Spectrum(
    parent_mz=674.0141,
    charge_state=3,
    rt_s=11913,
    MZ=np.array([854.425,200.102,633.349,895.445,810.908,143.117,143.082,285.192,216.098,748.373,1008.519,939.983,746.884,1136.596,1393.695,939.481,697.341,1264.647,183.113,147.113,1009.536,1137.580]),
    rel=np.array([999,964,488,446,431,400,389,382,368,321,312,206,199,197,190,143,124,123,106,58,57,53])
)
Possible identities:
1) AAGLSGAVEQQLFDAMQRK	secure, 99%
Modified residues: none | Chemical formula: C86H142N26O28S | Theoretical neutral mass: 2019.0208 Da | Error: -0.1 ppm | Share of listed intensity explained: 86% | Bond coverage: 13 of 18
Annotated peaks: b2 at 143.082, y1 at 147.113, b3 at 200.102, int(SGA) at 216.098, y5 at 633.349, y11++ at 697.341, y12++ at 746.884, y6 at 748.373, y14++ at 810.908, y15++ at 854.425, y7 at 895.445, y17++ at 939.481, y17++ M+1 at 939.983, y8 at 1008.519, y9 at 1136.596, y10 at 1264.647, y11 at 1393.695

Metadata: The sample originates from Pseudomonas putida KT2440. The sample: strain: PaW85 (KT2440 isogenic); material: whole cells; genotype: wild type; medium: M9 glucose + casamino acids; time: mid-log phase. enzyme=trypsin. MS/MS acquired on LTQ Orbitrap XL.